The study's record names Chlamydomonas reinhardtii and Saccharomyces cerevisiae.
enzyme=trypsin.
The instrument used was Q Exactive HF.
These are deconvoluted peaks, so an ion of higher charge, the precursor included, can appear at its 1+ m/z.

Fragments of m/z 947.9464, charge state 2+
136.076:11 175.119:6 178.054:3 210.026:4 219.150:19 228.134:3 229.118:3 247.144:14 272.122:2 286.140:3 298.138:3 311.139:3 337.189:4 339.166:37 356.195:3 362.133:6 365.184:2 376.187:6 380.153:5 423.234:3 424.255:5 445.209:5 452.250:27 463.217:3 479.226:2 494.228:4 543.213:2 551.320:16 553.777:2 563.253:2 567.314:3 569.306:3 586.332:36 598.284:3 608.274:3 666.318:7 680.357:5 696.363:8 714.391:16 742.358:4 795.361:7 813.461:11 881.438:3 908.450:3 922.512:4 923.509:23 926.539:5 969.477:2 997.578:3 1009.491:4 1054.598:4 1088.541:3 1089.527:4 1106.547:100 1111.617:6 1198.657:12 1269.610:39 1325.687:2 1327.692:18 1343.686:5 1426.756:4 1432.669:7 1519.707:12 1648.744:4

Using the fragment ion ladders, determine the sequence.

Since the precursor at m/z 947.9464 has charge 2+, its neutral mass is 1893.878 Da.

y ions read from the C-terminal end; the starting point is water plus a proton (19.018):
y1 175.119: +156.101 = R
y3 423.234: +248.115 = maybe F + T; order not shown
y5 666.318: +243.084 = maybe D + Q, or E + N, or G + W; order not shown
y6 795.361: +129.043 = E
y7 908.450: +113.089 = L/I
y8 1009.491: +101.041 = T
y9 1106.547: +97.056 = P
y10 1269.610: +163.063 = Y
y11 1432.669: +163.059 = Y
y12 1519.707: +87.038 = S
y13 1648.744: +129.037 = E
What is left from the last y ion to MH+: 246.14 = maybe F + V; order not shown

Stepping through the b ions from the N-terminus, beginning from a proton (1.007):
b2 247.144: +246.137 = maybe F + V; order not shown
b3 376.187: +129.043 = E
b4 463.217: +87.030 = S

These singly charged ions give only part of the sequence: [246.137]ESYYPTLE[243.084][248.115]R. I and L are not distinguished.

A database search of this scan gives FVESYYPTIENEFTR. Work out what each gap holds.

- FV: calculated 246.137, observed 246.137
- NE: calculated 243.086, observed 243.084
- FT: calculated 248.116, observed 248.115
The whole peptide comes to 1893.878 Da, against 1893.878 measured.

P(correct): 99%
Explained peaks:
| m/z | ion |
|---|---|
| 136.076 | imm. Y |
| 175.119 | y1 |
| 219.150 | a2 |
| 229.118 | int(VE) |
| 247.144 | b2 |
| 376.187 | b3 |
| 423.234 | y3 |
| 445.209 | b4-H2O |
| 463.217 | b4 |
| 553.777 | y9^2 |
| 608.274 | b5-H2O |
| 666.318 | y5 |
| 795.361 | y6 |
| 908.450 | y7 |
| 1009.491 | y8 |
| 1088.541 | y9-H2O |
| 1089.527 | y9-NH3 |
| 1106.547 | y9 |
| 1269.610 | y10 |
| 1432.669 | y11 |
| 1519.707 | y12 |
| 1648.744 | y13 |